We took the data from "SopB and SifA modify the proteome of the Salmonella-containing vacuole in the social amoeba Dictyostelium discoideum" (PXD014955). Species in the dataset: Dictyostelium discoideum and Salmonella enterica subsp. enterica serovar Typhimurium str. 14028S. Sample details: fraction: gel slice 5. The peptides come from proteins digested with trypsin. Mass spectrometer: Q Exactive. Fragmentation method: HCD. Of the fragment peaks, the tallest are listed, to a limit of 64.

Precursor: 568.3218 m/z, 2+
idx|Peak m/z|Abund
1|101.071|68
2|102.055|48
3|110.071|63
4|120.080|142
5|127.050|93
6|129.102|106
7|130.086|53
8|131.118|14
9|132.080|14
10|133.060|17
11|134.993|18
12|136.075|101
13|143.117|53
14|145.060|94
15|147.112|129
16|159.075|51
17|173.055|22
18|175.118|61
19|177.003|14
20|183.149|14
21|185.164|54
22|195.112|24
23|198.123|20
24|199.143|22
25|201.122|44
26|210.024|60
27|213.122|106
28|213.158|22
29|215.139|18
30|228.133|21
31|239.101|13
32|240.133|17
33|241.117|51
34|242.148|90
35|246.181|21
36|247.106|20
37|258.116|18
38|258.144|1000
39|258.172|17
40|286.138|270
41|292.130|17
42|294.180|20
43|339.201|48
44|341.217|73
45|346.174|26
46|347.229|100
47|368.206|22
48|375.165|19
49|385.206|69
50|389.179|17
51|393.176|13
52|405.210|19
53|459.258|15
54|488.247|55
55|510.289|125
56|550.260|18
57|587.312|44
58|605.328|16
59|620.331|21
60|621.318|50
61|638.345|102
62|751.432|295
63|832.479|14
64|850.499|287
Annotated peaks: 147.112 -> y1, 246.181 -> y2, 347.229 -> y3, 510.289 -> y4, 638.345 -> y5, 751.432 -> y6, 850.499 -> y7, 173.055 -> b1, 286.138 -> b2, 385.206 -> b3, 129.102 -> y1-18, 130.086 -> y1-17, 620.331 -> y5-18, 621.318 -> y5-17, 145.060 -> a1, 258.144 -> a2, 185.164 -> internal LV-28, 201.122 -> internal TV, 213.158 -> internal LV, 242.148 -> internal LQ, 292.130 -> internal QY, 341.217 -> internal VLQ, 375.165 -> internal QYT-18, 393.176 -> internal QYT, 405.210 -> internal LQY, 101.071 -> Q immonium, 136.075 -> Y immonium
Plausible peptides:
1. [Carbamidomethyl]-DLVLQYTVK [55%]
2. D[Carbamidomethyl]LVLQYTVK [30%]
Precursor neutral mass: 1134.629 Da